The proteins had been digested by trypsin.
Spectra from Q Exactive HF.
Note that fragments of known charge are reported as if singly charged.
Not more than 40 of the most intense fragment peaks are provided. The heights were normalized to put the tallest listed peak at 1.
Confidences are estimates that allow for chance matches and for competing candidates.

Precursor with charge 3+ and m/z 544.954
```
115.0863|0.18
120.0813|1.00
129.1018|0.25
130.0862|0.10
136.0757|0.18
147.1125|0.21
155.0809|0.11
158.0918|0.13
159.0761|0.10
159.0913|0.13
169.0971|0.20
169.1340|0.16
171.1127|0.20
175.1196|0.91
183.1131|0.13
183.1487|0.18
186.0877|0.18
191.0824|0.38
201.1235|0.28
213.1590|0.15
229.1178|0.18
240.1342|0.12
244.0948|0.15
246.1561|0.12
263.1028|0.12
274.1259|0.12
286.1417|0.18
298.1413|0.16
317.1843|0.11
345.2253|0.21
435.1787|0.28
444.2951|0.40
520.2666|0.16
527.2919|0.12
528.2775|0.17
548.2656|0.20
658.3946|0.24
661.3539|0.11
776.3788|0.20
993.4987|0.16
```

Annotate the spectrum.
y1-NH3 (158.0918), immonium W (159.0913), y1 (175.1196), y3 (345.2253), b3 (435.1787), y4 (444.2951), a4 (520.2666), b4 (548.2656), y6 (658.3946), b5 (661.3539), b6 (776.3788)

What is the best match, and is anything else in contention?
(pyro)-QWHIIDAQDVVLGR (secure, 99%)

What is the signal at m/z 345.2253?
Ion: y3. m/z: 345.2253. Corresponds to the last 3 residues (LGR), charge 1+.